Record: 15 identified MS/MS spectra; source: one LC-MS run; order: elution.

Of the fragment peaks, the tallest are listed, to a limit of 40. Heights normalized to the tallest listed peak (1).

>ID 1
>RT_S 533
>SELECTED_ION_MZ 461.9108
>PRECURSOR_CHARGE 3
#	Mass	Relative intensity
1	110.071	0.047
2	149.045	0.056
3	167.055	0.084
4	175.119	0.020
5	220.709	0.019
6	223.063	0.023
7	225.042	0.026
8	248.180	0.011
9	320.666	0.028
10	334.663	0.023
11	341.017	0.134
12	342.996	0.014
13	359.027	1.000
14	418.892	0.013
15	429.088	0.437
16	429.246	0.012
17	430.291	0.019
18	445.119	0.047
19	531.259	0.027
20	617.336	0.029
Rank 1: [TMT6plex]-GEDHVNNTLR
Conf.: 90%
Chemical formula: C54[13C]4H95N18[15N]O20 | Calculated monoisotopic mass: 1382.7105 Da | Matched intensity: 7% | Bonds covered: 4 of 9 | From protein: Glutamate--tRNA ligase (gltX, A0ABX6NET2) | Protein positions: 203-212 | Organism: Oceanidesulfovibrio marinus | Measured neutral mass: 1382.711 Da
Fragment matches:
110.071: immonium H
175.119: y1
334.663: b4²⁺
531.259: b3
617.336: y5

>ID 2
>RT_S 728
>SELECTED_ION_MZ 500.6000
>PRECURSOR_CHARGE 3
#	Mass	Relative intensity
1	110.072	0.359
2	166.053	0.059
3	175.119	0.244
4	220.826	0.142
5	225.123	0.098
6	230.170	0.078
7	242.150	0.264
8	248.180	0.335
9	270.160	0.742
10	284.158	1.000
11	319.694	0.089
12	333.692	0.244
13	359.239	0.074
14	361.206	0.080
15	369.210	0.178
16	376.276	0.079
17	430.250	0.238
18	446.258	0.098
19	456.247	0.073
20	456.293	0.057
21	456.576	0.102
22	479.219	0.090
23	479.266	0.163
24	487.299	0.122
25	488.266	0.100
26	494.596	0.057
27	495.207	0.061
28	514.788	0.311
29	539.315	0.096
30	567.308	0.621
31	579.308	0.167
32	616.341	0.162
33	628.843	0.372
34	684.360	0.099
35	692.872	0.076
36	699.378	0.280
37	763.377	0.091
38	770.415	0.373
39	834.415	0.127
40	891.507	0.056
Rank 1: [TMT6plex]-EAHVAM[Oxidation]EQALR
Conf.: 99%
Chemical formula: C60[13C]4H107N18[15N]O20S | Calculated monoisotopic mass: 1498.7765 Da | Matched intensity: 56% | Bonds covered: 8 of 10 | From protein: 1,4-dihydroxy-6-naphtoate synthase (mqnD, A0ABX6NHB3) | Protein positions: 202-212 | Organism: Oceanidesulfovibrio marinus | Measured neutral mass: 1498.778 Da
Fragment matches:
110.072: immonium H
175.119: y1
230.170: cleaved tag
284.158: b3²⁺
333.692: b4²⁺
359.239: y3
369.210: b5²⁺
430.250: b2
479.266: parent-CH4SO³⁺
487.299: y4
494.596: parent-H2O³⁺
539.315: a3
567.308: b3
616.341: y5
699.378: y6-CH4SO
763.377: y6
770.415: y7-CH4SO
834.415: y7

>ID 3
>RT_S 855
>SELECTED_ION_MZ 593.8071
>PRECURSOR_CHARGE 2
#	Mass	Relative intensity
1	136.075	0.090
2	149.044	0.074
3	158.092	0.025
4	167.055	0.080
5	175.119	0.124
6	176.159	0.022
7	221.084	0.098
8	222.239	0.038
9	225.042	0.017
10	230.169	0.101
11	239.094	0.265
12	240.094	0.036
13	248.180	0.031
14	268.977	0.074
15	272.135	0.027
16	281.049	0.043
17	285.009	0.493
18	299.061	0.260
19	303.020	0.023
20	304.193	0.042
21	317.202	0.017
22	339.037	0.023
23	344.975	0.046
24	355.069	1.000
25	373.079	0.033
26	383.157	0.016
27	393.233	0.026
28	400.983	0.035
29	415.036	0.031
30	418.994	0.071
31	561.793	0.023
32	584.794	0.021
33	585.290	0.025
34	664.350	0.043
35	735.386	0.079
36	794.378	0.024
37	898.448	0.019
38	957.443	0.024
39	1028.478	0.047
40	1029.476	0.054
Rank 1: [TMT6plex]-YAEAAYNR
Conf.: 90%
Chemical formula: C50[13C]4H80N13[15N]O16 | Calculated monoisotopic mass: 1185.5981 Da | Matched intensity: 17% | Bonds covered: 5 of 7 | Measured neutral mass: 1185.600 Da
Fragment matches:
136.075: immonium Y
158.092: y1-NH3
175.119: y1
230.169: cleaved tag
272.135: y2-NH3
393.233: b1
584.794: parent-H2O²⁺
585.290: parent-NH3²⁺
664.350: b4
735.386: b5
794.378: y7
898.448: b6

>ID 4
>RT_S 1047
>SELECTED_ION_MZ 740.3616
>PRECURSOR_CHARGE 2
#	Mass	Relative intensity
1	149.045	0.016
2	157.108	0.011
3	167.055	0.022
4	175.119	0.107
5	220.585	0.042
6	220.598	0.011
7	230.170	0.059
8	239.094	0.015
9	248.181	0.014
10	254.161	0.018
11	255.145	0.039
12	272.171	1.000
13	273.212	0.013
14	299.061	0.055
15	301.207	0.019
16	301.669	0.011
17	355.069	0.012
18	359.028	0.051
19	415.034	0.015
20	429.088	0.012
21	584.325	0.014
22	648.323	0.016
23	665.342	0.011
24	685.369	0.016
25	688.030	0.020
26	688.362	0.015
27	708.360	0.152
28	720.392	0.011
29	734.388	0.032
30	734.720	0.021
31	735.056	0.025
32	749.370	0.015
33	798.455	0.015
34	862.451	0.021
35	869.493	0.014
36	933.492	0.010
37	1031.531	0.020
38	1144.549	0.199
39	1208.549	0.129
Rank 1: [TMT6plex]-AM[Oxidation]AETLAC[Carbamidomethyl]DPR
Conf.: 99%
Chemical formula: C57[13C]4H103N16[15N]O21S2 | Calculated monoisotopic mass: 1478.7060 Da | Matched intensity: 81% | Bonds covered: 7 of 10 | Measured neutral mass: 1478.709 Da
Fragment matches:
157.108: y1-H2O
175.119: y1
230.170: cleaved tag
254.161: y2-H2O
255.145: y2-NH3
272.171: y2
273.212: a1
301.207: b1
584.325: b4-CH4SO
648.323: b4
685.369: b5-CH4SO
708.360: parent-CH4SO²⁺
749.370: b5
798.455: b6-CH4SO
862.451: b6
869.493: b7-CH4SO
933.492: b7
1144.549: b9-CH4SO
1208.549: b9

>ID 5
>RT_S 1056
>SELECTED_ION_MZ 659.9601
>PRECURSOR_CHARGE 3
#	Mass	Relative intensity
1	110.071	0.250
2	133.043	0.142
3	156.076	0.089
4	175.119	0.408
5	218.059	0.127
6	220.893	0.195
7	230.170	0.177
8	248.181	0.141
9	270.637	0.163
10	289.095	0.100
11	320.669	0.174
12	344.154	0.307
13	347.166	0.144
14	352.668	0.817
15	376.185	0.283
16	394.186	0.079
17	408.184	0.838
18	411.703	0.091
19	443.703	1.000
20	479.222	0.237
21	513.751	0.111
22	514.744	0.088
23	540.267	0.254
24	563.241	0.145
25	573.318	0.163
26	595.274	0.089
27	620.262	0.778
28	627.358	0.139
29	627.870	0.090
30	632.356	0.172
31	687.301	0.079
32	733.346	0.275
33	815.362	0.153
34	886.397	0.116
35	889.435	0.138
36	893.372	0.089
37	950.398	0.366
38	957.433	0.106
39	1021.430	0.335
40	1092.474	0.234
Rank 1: [TMT6plex]-YM[Oxidation]M[Oxidation]QAAAGC[Carbamidomethyl]IGSEGDR
Conf.: 99%
Chemical formula: C76[13C]4H129N22[15N]O29S3 | Calculated monoisotopic mass: 1976.8593 Da | Matched intensity: 40% | Bonds covered: 12 of 15 | From protein: glutamate synthase (NADPH) (DQK91_01380, A0A6P1ZLD3) | Protein positions: 448-463 | Organism: Oceanidesulfovibrio marinus | Measured neutral mass: 1976.858 Da
Fragment matches:
133.043: immonium C(cam)
175.119: y1
230.170: cleaved tag
289.095: int(AGC[Carbamidomethyl])
347.166: y3
540.267: b2
563.241: y5
620.262: y6
687.301: b3
733.346: y7
815.362: b4
886.397: b5
893.372: y8
950.398: y9
957.433: b6
1021.430: y10
1092.474: y11

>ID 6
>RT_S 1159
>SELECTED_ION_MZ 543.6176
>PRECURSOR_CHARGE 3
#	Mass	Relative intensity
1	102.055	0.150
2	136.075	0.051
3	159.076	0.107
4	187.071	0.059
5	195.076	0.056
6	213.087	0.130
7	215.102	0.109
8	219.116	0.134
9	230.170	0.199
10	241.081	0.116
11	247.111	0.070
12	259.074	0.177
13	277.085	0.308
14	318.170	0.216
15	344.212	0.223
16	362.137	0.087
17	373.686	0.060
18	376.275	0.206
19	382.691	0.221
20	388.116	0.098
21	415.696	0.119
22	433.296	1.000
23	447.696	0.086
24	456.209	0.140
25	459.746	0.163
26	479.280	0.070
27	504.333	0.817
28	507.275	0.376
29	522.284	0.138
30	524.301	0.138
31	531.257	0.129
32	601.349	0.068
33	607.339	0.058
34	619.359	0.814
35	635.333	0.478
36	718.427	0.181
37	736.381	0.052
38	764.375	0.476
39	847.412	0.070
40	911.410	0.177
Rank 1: [TMT6plex]-NYQEM[Oxidation]VDAGK[TMT6plex]
Conf.: 99%
Chemical formula: C64[13C]8H115N15[15N]2O23S | Calculated monoisotopic mass: 1627.8282 Da | Matched intensity: 80% | Bonds covered: 9 of 9 | Measured neutral mass: 1627.831 Da
Fragment matches:
102.055: immonium E
136.075: immonium Y
159.076: int(DA-CO)
187.071: int(DA)
215.102: int(VD)
219.116: int(M[Oxidation]V-CO)
230.170: cleaved tag
247.111: int(M[Oxidation]V)
259.074: int(EM[Oxidation]-H2O)
277.085: int(EM[Oxidation])
344.212: b1
362.137: int(M[Oxidation]VD)
376.275: y1
433.296: y2
479.280: a2
504.333: y3
507.275: b2
522.284: parent-CH4SO³⁺
601.349: y4-H2O
607.339: a3
619.359: y4
635.333: b3
718.427: y5
736.381: a4
764.375: b4
847.412: b5-CH4SO
911.410: b5

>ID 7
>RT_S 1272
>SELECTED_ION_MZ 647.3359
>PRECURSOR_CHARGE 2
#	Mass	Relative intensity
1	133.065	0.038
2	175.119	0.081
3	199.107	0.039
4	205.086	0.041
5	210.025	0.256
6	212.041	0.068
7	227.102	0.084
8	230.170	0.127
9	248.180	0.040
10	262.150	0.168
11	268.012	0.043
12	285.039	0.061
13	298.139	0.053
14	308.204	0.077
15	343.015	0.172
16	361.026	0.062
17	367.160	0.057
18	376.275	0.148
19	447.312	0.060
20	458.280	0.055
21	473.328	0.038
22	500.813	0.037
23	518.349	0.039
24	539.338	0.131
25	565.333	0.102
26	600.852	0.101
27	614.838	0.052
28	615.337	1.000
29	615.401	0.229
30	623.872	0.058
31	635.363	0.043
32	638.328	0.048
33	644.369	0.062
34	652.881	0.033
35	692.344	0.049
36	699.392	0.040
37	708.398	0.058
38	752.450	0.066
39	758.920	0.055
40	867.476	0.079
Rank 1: [TMT6plex]-LDNM[Oxidation]ALESR
Conf.: 90%
Chemical formula: C50[13C]4H93N14[15N]O19S | Calculated monoisotopic mass: 1292.6597 Da | Matched intensity: 37% | Bonds covered: 3 of 8 | Measured neutral mass: 1292.657 Da
Fragment matches:
175.119: y1
230.170: cleaved tag
262.150: y2
458.280: b2
615.337: parent-CH4SO²⁺
638.328: parent-H2O²⁺

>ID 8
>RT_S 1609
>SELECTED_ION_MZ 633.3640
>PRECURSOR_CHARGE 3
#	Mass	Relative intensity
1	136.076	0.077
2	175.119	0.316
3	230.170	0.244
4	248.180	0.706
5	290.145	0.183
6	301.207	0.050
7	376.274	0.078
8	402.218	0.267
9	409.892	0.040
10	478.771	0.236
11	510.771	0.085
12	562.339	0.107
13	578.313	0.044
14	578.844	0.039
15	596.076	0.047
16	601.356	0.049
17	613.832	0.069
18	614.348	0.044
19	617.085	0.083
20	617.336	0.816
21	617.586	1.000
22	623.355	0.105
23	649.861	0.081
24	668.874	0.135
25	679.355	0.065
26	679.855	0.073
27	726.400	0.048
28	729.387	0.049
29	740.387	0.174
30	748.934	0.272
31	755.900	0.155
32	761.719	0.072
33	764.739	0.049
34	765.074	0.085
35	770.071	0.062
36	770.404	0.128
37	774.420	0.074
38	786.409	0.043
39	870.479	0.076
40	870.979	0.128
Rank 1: [TMT6plex]-GDPVLTGVRPDGEK[TMT6plex]
Conf.: 90%
Chemical formula: C77[13C]8H142N20[15N]2O26 | Calculated monoisotopic mass: 1897.0675 Da | Matched intensity: 18% | Bonds covered: 4 of 13 | Measured neutral mass: 1897.070 Da
Fragment matches:
230.170: cleaved tag
376.274: y1
402.218: b2
562.339: y3
668.874: b11²⁺
748.934: y12²⁺
774.420: y5

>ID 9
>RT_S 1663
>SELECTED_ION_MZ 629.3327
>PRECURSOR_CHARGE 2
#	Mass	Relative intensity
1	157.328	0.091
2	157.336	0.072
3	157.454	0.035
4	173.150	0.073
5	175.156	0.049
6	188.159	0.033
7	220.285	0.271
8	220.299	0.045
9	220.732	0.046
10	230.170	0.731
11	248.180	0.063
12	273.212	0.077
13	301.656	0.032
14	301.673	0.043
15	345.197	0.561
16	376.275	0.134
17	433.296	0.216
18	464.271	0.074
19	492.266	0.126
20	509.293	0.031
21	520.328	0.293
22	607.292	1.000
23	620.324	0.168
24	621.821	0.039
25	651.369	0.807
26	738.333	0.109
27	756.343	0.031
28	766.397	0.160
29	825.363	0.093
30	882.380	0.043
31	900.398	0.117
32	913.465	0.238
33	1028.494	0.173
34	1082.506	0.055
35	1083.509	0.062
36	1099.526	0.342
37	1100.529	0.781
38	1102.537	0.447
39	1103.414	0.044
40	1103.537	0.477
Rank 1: [TMT6plex]-DFDMSGK[TMT6plex]
Conf.: 99%
Chemical formula: C49[13C]8H90N10[15N]2O17S | Calculated monoisotopic mass: 1256.6477 Da | Matched intensity: 57% | Bonds covered: 6 of 6 | From protein: inorganic diphosphatase (DQK91_20870, A0A6M4XCM7) | Protein positions: 204-210 | Organism: Oceanidesulfovibrio marinus | Measured neutral mass: 1256.651 Da
Fragment matches:
230.170: cleaved tag
345.197: b1
376.275: y1
433.296: y2
464.271: a2
492.266: b2
520.328: y3
607.292: b3
620.324: parent-H2O²⁺
651.369: y4
738.333: b4
766.397: y5
825.363: b5
882.380: b6
913.465: y6

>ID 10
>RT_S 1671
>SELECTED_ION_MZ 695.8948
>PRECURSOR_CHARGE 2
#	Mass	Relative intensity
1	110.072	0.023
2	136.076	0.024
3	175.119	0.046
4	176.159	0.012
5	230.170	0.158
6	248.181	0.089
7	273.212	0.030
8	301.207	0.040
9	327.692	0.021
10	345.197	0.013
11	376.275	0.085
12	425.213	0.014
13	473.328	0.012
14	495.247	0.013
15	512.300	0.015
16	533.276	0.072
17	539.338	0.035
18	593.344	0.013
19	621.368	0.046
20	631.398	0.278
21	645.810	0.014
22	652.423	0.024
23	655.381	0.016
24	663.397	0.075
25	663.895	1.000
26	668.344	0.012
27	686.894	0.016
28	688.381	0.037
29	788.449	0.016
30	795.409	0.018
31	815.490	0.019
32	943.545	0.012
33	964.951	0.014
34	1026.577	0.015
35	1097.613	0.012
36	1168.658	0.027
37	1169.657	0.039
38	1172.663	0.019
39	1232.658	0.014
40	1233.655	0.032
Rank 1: [TMT6plex]-AM[Oxidation]QYLYK[TMT6plex]
Conf.: 90%
Chemical formula: C59[13C]8H105N11[15N]2O16S | Calculated monoisotopic mass: 1389.7732 Da | Matched intensity: 60% | Bonds covered: 6 of 6 | From protein: Elongation factor P (efp, A0A6P1ZJR4) | Protein positions: 69-75 | Organism: Oceanidesulfovibrio marinus | Measured neutral mass: 1389.775 Da
Fragment matches:
136.076: immonium Y
230.170: cleaved tag
273.212: a1
301.207: b1
376.275: y1
512.300: b3-CH4SO
539.338: y2
652.423: y3
663.895: parent-CH4SO²⁺
686.894: parent-H2O²⁺
788.449: b5-CH4SO
815.490: y4
943.545: y5
1026.577: y6-CH4SO

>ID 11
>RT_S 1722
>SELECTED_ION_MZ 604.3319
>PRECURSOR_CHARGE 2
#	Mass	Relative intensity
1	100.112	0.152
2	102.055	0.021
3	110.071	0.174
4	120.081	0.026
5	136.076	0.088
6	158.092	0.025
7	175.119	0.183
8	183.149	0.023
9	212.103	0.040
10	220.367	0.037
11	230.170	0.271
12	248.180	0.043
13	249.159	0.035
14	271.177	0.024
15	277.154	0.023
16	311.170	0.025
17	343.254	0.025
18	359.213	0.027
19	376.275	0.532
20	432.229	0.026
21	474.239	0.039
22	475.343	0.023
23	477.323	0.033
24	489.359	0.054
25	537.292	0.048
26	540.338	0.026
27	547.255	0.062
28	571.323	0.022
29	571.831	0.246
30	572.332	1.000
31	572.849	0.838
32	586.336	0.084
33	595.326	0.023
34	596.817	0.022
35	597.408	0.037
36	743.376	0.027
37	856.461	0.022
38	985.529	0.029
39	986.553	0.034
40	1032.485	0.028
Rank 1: [TMT6plex]-SDDM[Oxidation]LIIR
Conf.: 90%
Chemical formula: C48[13C]4H91N12[15N]O17S | Calculated monoisotopic mass: 1206.6481 Da | Matched intensity: 38% | Bonds covered: 3 of 7 | Measured neutral mass: 1206.649 Da
Fragment matches:
158.092: y1-NH3
175.119: y1
230.170: cleaved tag
271.177: y2-NH3
432.229: b2
547.255: b3
572.332: parent-CH4SO²⁺
595.326: parent-H2O²⁺
597.408: y5-CH4SO
743.376: b5-CH4SO
856.461: b6-CH4SO

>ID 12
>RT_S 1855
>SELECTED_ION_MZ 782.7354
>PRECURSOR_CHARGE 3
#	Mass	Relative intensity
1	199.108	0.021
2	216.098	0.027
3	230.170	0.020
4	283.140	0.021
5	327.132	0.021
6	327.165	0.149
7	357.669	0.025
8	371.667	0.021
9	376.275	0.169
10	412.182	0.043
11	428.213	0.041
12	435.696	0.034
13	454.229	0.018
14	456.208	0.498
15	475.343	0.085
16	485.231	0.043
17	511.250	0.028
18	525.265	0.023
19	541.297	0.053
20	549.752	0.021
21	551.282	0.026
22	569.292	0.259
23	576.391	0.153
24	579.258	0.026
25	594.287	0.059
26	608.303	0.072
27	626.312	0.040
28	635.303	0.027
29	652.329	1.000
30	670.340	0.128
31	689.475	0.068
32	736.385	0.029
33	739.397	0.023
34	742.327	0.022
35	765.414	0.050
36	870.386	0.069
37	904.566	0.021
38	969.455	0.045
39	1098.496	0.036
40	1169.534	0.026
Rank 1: [TMT6plex]-SM[Oxidation]DYQVEAGSENTLTVK[TMT6plex]
Conf.: 99%
Chemical formula: C94[13C]8H166N22[15N]2O36S | Calculated monoisotopic mass: 2345.1826 Da | Matched intensity: 23% | Bonds covered: 11 of 16 | Measured neutral mass: 2345.184 Da
Fragment matches:
216.098: int(AGS)
230.170: cleaved tag
376.275: y1
428.213: int(QVEA)
475.343: y2
576.391: y3
579.258: b3
689.475: y4
742.327: b4
870.386: b5
904.566: y6
969.455: b6
1098.496: b7
1169.534: b8

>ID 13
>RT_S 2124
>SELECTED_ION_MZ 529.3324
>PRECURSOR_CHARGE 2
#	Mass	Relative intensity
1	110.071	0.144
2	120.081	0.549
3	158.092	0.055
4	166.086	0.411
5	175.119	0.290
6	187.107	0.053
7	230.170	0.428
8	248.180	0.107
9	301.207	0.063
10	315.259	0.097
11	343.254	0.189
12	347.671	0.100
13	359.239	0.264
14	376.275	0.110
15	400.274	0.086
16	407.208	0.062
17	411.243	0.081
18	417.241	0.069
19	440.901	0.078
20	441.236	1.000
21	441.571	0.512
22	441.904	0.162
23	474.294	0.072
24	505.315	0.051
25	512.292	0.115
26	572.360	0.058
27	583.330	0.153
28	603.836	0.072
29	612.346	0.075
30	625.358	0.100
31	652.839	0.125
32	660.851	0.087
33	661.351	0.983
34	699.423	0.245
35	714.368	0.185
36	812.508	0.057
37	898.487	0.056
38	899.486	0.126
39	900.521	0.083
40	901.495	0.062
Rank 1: [TMT6plex]-AVLADLAR
Conf.: 90%
Chemical formula: C44[13C]4H85N12[15N]O13 | Calculated monoisotopic mass: 1056.6494 Da | Matched intensity: 20% | Bonds covered: 5 of 7 | From protein: MinD/ParA family protein (DQK91_19180, A0A6P1ZBG2) | Protein positions: 324-331 | Organism: Oceanidesulfovibrio marinus | Measured neutral mass: 1056.650 Da
Fragment matches:
158.092: y1-NH3
175.119: y1
230.170: cleaved tag
301.207: b1
359.239: y3
400.274: b2
699.423: b5
812.508: b6

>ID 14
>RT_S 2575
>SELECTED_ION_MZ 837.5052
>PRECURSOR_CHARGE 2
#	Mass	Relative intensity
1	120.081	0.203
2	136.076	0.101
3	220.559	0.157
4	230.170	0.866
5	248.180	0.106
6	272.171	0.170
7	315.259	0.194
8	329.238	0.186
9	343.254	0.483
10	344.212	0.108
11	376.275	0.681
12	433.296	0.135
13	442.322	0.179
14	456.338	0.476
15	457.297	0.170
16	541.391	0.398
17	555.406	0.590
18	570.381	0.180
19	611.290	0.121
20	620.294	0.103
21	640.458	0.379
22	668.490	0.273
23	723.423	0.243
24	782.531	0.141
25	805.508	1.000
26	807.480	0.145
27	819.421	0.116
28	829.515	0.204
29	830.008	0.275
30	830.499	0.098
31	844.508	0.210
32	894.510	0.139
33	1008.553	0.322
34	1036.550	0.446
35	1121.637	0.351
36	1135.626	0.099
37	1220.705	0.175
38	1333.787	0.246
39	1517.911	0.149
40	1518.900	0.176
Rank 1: [TMT6plex]-NIIM[Oxidation]IGPTGVGK[TMT6plex]
Conf.: 90%
Chemical formula: C69[13C]8H134N16[15N]2O20S | Calculated monoisotopic mass: 1672.9952 Da | Matched intensity: 32% | Bonds covered: 6 of 11 | From protein: ATP-dependent protease ATPase subunit HslU (hslU, A0A6P1ZLK7) | Protein positions: 54-65 | Organism: Oceanidesulfovibrio marinus | Measured neutral mass: 1672.996 Da
Fragment matches:
230.170: cleaved tag
344.212: b1
376.275: y1
433.296: y2
457.297: b2
570.381: b3
805.508: parent-CH4SO²⁺
830.499: b5
844.508: y7

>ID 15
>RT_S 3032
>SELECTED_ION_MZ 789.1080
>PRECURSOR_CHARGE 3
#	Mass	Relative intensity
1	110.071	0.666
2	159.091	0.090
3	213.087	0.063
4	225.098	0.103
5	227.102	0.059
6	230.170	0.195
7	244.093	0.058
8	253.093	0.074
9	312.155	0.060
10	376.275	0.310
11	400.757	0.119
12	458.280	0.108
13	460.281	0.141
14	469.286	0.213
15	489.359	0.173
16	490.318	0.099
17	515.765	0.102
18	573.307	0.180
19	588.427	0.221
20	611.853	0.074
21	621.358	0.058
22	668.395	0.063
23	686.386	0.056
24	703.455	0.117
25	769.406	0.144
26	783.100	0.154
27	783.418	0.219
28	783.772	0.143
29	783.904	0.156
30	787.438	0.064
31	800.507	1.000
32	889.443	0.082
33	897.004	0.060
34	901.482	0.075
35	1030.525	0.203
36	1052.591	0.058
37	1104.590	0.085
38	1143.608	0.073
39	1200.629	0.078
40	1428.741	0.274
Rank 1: [TMT6plex]-LDDLTNELGLDHPDVIK[TMT6plex]
Conf.: 99%
Chemical formula: C99[13C]8H175N23[15N]2O34 | Calculated monoisotopic mass: 2364.2942 Da | Matched intensity: 82% | Bonds covered: 15 of 16 | From protein: Malto-oligosyltrehalose synthase (treY, A0ABX6NFD4) | Protein positions: 185-201 | Organism: Oceanidesulfovibrio marinus | Measured neutral mass: 2364.302 Da
Fragment matches:
110.071: immonium H
213.087: int(PD)
225.098: int(DH-CO)
230.170: cleaved tag
244.093: int(NE)
253.093: int(DH)
312.155: int(PDV)
376.275: y1
400.757: y5²⁺
458.280: b2
460.281: y6-H2O²⁺
469.286: y6²⁺
489.359: y2
573.307: b3
588.427: y3
611.853: y9²⁺
668.395: y10²⁺
686.386: b4
703.455: y4
783.100: parent-H2O³⁺
787.438: b5
800.507: y5
889.443: b14²⁺
897.004: y14²⁺
901.482: b6
1030.525: b7
1052.591: y7
1143.608: b8
1200.629: b9
1428.741: b11

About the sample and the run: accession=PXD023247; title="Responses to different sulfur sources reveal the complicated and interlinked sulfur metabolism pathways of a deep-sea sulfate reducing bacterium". Taxon: Oceanidesulfovibrio marinus. The sample: run type: fraction series; strain: CS1; material: cells. The peptides result from digestion with trypsin. Instrument and fragmentation method: Q Exactive Plus, HCD.